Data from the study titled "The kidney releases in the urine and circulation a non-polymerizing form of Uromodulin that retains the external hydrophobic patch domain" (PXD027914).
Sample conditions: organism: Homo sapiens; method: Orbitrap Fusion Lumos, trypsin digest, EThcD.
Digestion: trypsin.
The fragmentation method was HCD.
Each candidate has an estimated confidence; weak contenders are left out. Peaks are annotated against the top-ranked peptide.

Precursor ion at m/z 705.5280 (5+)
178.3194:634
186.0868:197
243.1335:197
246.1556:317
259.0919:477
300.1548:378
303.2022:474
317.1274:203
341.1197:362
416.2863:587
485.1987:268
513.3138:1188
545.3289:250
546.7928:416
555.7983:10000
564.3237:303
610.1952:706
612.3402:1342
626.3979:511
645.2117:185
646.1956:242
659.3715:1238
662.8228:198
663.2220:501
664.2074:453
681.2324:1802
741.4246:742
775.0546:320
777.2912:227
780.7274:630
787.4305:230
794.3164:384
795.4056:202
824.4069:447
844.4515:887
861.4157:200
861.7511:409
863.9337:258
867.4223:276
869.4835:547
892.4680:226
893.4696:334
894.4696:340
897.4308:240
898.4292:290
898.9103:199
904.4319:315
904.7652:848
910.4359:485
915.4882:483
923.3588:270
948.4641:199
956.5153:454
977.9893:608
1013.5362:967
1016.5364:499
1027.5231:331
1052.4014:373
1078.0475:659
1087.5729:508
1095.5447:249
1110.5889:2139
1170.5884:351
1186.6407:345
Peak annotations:
mz,ion
303.2022,y3 +GVK
416.2863,y4 +I
545.3289,y5 +E
659.3715,y6 +N
787.4305,y7 +Q
844.4515,y8 +G
915.4882,y9 +A
1016.5364,y10 +T
1087.5729,y11 +A
1186.6407,y12 +V
795.4056,y15++ +HHE
863.9337,y16++ +H
977.9893,y18++ +EV
1027.5231,y19++ +V
1078.0475,y20++ +T
1170.5884,y22++ +GQ
780.7274,y22+++
824.4069,y23+++ +M
867.4223,y24+++ +E
910.4359,y25+++ +E
610.1952,b5
681.2324,b6 +A
794.3164,b7 +L
923.3588,b8 +E
1052.4014,b9 +E
663.2220,b6-H2O
664.2074,b6-NH3
777.2912,b7-NH3
300.1548,int. EVA
317.1274,int. MGQ
Rank 1: TSM[Oxidation]C[Carbamidomethyl]NALEEMGQTVEVHHHEVATAGQNEIGVK with an M+1 precursor, probability 85%
Modifications: oxidation on M3 and carbamidomethylation on C4
Formula: C144H232N44O53S3
Bonds covered: 21 of 31